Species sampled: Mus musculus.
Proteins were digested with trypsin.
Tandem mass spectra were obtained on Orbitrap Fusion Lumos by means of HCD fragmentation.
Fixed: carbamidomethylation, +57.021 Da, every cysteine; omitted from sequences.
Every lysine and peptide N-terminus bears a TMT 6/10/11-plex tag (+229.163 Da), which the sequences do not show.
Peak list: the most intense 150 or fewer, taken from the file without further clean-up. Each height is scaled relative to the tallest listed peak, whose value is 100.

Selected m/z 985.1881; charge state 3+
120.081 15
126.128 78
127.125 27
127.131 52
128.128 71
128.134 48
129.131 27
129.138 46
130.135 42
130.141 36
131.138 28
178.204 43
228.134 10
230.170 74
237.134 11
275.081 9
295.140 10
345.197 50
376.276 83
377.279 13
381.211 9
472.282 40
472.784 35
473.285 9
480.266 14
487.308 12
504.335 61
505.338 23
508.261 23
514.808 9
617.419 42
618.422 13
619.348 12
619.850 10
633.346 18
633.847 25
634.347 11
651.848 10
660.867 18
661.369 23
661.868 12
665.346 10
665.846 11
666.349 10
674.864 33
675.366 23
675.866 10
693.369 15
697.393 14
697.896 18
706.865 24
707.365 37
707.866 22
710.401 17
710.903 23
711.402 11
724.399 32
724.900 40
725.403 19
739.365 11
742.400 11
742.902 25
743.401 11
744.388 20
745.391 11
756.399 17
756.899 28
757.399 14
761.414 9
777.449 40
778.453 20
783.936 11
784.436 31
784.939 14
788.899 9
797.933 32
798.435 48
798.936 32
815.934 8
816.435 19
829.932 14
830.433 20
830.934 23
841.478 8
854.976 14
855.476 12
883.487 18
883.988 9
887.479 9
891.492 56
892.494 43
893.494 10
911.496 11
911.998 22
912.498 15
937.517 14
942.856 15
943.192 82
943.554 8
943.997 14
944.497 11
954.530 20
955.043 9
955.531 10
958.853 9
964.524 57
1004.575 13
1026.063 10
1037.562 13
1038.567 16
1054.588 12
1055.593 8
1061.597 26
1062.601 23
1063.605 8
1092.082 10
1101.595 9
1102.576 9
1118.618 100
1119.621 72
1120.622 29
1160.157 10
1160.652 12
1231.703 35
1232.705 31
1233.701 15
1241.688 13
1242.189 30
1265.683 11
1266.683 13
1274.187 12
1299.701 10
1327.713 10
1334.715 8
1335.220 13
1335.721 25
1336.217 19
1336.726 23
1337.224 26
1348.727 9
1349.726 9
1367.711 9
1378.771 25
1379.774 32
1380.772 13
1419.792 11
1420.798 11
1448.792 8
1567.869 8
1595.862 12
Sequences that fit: {"DYPRPIM[+15.9949]PNM[+15.9949]VFIGGINCLQK": 0.99}
Chemical formula: C126[13C]8H215N31[15N]2O35S3; Intensity explained: 49%; Observed mass: 2952.542 Da; Order taken from the database: P3-R4, P5-N9, M10-V11
Assignments: 376.276 (y1), 504.335 (y2), 617.419 (y3), 777.449 (y4), 891.492 (y5), 1004.575 (y6), 1061.597 (y7), 1118.618 (y8), 1231.703 (y9), 1378.771 (y10), 345.197 (b1), 508.261 (b2), 761.414 (b4), 381.211 (b4++), 665.346 (b9++), 487.308 (y2-NH3), 1101.595 (y8-NH3), 744.388 (b4-NH3), 954.530 (b6-NH3), 1054.588 (b7-CH4SO), 1265.683 (b9-CH4SO), 480.266 (a2), 228.134 (int. IGG), 120.081 (immonium F), 230.170 (tag ion), 126.128 (reporter), 127.125 (reporter), 127.131 (reporter), 128.128 (reporter), 128.134 (reporter), 129.131 (reporter), 129.138 (reporter), 130.135 (reporter), 130.141 (reporter), 131.138 (reporter), 377.279 (y1 iso1), 505.338 (y2 iso1), 618.422 (y3 iso1), 665.846 (b9++ iso1), 666.349 (b9++ iso2), 745.391 (b4-NH3 iso1), 778.453 (y4 iso1), 892.494 (y5 iso1), 893.494 (y5 iso2), 955.531 (b6-NH3 iso1), 1055.593 (b7-CH4SO iso1), 1062.601 (y7 iso1), 1063.605 (y7 iso2), 1119.621 (y8 iso1), 1120.622 (y8 iso2), 1232.705 (y9 iso1), 1233.701 (y9 iso2), 1266.683 (b9-CH4SO iso1), 1379.774 (y10 iso1), 1380.772 (y10 iso2)